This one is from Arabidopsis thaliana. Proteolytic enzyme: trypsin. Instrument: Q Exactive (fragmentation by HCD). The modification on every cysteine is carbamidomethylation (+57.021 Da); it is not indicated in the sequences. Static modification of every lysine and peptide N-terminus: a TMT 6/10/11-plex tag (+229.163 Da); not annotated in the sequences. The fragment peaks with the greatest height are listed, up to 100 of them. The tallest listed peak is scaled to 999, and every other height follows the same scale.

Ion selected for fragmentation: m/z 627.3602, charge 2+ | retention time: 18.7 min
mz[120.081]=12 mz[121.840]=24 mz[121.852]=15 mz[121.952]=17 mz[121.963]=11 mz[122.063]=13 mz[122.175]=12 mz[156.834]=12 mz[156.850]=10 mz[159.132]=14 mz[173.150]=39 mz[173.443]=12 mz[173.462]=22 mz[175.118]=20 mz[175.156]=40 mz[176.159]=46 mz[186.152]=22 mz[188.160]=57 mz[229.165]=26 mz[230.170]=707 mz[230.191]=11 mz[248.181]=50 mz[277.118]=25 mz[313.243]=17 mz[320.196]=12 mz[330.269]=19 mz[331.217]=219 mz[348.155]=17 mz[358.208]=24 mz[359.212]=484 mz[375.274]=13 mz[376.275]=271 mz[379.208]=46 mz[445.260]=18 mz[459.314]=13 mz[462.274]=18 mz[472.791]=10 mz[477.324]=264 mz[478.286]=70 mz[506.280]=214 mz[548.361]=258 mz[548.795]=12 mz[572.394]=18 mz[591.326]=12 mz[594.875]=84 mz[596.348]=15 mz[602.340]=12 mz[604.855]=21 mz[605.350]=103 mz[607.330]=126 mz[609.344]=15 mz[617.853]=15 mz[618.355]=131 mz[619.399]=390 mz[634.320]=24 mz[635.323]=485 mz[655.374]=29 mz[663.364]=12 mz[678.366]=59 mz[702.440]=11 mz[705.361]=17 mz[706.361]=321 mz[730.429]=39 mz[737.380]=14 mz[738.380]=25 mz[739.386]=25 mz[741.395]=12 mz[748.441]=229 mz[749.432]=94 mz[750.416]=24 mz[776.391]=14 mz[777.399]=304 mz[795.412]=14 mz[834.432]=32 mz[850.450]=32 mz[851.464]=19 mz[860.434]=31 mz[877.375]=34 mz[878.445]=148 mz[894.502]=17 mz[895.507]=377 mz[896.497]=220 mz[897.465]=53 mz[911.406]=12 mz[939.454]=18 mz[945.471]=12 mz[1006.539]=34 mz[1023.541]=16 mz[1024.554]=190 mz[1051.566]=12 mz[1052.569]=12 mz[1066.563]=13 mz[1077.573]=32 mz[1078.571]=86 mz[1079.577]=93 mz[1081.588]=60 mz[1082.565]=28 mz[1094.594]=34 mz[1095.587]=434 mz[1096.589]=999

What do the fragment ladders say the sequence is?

Precursor neutral mass is 1252.706 Da (m/z 627.3602, charge state 2+).

Start at 19.018 (water plus a proton) and follow the y series from the C-terminus:
y1 376.275: +357.257 = K(+229.16)
y2 477.324: +101.049 = T
y3 548.361: +71.037 = A
y4 619.399: +71.038 = A
y5 748.441: +129.042 = E
y6 895.507: +147.066 = F
The whole peptide (MH+) lies 358.21 above the last y ion, matching E with the terminal +229.16

b ladder, read from the N-terminal end, beginning with a proton (1.007):
b1 359.212: +358.205 = E with the terminal +229.16
b2 506.280: +147.068 = F
b3 635.323: +129.043 = E
b4 706.361: +71.038 = A
b5 777.399: +71.038 = A
b6 878.445: +101.046 = T
Gap from the last b ion to MH+ - H2O: 357.26 = K(+229.16)

Match = EFEAATK, mass (calc.) = 1252.707 Da.

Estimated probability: 99%
Peak annotations:
* 230.170 = whole tag
* 635.323 = b3
* 359.212 = b1
* 619.399 = y4
* 895.507 = y6
* 706.361 = b4
* 777.399 = b5
* 376.275 = y1
* 477.324 = y2
* 548.361 = y3
* 748.441 = y5
* 331.217 = a1
* 506.280 = b2
* 878.445 = b6
* 618.355 = precursor-H2O(2+)
* 607.330 = a3
* 478.286 = a2
* 678.366 = a4
* 730.429 = y5-H2O
* 850.450 = a6
* 860.434 = b6-H2O
* 277.118 = int. FE
* 348.155 = int. FEA
* 459.314 = y2-H2O
* 120.081 = Imm-F